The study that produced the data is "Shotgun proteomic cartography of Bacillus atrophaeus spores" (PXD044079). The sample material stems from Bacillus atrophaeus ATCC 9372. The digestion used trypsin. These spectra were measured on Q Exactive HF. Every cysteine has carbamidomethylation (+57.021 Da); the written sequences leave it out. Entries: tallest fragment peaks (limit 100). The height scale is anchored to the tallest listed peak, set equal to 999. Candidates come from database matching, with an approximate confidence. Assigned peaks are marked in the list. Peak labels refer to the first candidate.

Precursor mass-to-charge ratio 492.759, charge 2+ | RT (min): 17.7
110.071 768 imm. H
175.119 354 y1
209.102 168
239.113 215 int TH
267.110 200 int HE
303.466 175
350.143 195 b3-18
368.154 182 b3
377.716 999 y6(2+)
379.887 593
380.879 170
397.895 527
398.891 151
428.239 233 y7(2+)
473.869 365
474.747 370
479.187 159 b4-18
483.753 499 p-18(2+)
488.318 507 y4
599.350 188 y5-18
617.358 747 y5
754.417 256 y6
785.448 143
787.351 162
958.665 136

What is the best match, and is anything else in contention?
1) ETHETVIR [99%]

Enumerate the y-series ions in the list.
y1, y4, y5, y6 and y7.

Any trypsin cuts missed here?
No, none.